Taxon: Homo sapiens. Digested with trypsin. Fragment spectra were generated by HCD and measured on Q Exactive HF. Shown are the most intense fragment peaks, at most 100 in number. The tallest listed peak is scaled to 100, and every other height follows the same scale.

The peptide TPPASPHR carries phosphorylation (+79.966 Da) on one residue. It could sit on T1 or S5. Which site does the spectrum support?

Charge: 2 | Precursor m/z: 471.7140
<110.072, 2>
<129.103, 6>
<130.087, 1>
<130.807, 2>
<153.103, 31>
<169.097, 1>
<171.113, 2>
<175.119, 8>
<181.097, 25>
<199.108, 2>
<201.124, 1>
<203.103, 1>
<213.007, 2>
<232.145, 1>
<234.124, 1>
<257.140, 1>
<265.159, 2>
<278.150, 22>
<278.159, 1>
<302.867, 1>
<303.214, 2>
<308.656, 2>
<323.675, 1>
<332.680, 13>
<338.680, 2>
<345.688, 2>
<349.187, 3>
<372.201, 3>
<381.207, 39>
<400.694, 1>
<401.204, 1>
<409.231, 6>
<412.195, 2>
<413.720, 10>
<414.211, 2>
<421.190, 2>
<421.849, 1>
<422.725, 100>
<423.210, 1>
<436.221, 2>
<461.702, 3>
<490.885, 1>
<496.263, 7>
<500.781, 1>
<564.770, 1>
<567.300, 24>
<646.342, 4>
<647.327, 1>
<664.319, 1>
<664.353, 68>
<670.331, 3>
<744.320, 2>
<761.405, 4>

Assigned site T1: T[Phospho]PPASPHR. There is a fit between y7²⁺ at 381.207, y5 at 567.300 and y6 at 664.353 and T1, and none between y7²⁺ at 381.207, y5 at 567.300 and y6 at 664.353 and S5.

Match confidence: almost certain
Annotation:
| m/z | ion |
|---|---|
| 110.07 | immonium H |
| 169.10 | PA internal |
| 175.12 | y1 |
| 181.10 | b2-H3PO4 |
| 278.15 | b3-H3PO4 |
| 323.68 | y6-H2O²⁺ |
| 332.68 | y6²⁺ |
| 349.19 | b4-H3PO4 |
| 372.20 | y7-H2O²⁺ |
| 381.21 | y7²⁺ |
| 409.23 | y3 |
| 422.73 | precursor-H3PO4²⁺ |
| 436.22 | b5-H3PO4 |
| 496.26 | y4 |
| 567.30 | y5 |
| 646.34 | y6-H2O |
| 647.33 | y6-NH3 |
| 664.35 | y6 |
| 670.33 | b7-H3PO4 |
| 761.41 | y7 |